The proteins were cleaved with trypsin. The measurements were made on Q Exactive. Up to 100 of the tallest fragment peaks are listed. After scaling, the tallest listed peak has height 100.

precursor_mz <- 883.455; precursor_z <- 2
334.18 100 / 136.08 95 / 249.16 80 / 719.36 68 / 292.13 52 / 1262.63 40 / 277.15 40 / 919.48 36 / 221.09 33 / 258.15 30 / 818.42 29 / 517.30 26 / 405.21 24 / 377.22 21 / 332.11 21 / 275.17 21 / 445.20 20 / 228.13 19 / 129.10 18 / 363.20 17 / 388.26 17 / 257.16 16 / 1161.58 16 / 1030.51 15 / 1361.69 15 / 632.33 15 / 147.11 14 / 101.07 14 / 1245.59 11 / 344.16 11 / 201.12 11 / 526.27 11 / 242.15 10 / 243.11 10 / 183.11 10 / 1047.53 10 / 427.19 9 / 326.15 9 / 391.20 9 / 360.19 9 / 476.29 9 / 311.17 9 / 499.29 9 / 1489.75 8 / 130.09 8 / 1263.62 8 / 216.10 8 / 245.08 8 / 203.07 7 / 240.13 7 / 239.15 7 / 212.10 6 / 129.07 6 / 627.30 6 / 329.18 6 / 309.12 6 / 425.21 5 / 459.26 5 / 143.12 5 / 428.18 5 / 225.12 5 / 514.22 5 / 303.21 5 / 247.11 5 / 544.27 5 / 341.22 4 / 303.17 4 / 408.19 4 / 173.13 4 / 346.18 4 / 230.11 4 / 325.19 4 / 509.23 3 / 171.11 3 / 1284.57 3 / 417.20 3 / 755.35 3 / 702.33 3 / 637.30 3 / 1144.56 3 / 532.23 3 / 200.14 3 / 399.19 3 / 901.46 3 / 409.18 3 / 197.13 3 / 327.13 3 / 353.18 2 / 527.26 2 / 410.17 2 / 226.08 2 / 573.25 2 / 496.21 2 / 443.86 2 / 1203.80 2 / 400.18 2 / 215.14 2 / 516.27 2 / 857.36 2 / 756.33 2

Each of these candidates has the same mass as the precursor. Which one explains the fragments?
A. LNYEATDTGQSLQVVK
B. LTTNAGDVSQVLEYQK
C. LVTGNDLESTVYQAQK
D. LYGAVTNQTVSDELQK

The answer is D. Counting the matched b and y ions gives 3 for A, 3 for B, 4 for C and 15 for D.

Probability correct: 99%
Interpreted peaks:
Q immonium	101.07
internal GA	129.07
y1-H2O	129.10
y1-NH3	130.09
Y immonium	136.08
internal AV-CO	143.12
y1	147.11
internal AV	171.11
internal VT-CO	173.13
internal VT-H2O	183.11
internal VT	201.12
internal SD	203.07
internal QT-H2O	212.10
internal TN	216.10
internal YG	221.09
internal GAV	228.13
internal QT	230.11
internal LQ	242.15
internal NQ	243.11
internal DE	245.08
a2	249.16
y2-H2O	257.16
y2-NH3	258.15
y2	275.17
b2	277.15
internal YGA	292.13
internal QTV-H2O	311.17
internal TNQ-H2O	326.15
internal QTV	329.18
internal SDE	332.11
b3	334.18
internal TNQ	344.16
a4	377.22
y3	388.26
internal YGAV	391.20
b4	405.21
internal SDEL	445.20
y4-H2O	499.29
y4	517.30
y5	632.33
y6	719.36
y7	818.42
y8-H2O	901.46
y8	919.48
b10-NH3	1030.51
y10-NH3	1144.56
y10	1161.58
y11-NH3	1245.59
y11	1262.63
y12	1361.69
y14	1489.75